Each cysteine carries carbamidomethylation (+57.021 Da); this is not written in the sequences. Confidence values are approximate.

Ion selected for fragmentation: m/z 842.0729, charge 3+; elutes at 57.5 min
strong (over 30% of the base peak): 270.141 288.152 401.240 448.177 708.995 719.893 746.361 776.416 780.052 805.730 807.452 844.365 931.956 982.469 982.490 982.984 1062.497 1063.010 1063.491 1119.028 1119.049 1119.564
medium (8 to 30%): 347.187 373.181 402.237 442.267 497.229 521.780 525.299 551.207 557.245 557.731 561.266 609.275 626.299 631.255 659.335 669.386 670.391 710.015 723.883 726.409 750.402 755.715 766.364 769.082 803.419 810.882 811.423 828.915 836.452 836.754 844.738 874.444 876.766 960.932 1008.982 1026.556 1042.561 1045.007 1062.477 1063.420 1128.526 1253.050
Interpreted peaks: y5 = 670.39 | y6 = 807.45 | y15 2+ = 874.44 | y16 2+ = 931.96 | y17 2+ = 982.49 | y18 2+ = 1062.50 | y19 2+ = 1119.05 | y19 3+ = 746.36 | b3 = 288.15 | b4 = 401.24 | b5 = 561.27 | b3-H2O = 270.14 | y17 2+ M+1 = 982.98
Putative IDs: {"TSVLCTDSYNASLAAYHPWIVR": 0.90}
Formula: C113H170N30O34S; Explained intensity: 31%; Bond coverage: 7 of 21; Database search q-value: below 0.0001; Neutral mass: 2523.197 Da

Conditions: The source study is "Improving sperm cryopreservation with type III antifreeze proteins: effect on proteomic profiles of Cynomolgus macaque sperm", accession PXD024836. Sample conditions: organism: Macaca fascicularis; material: sperm. The peptides result from digestion with trypsin. Acquisition was done on timsTOF Pro.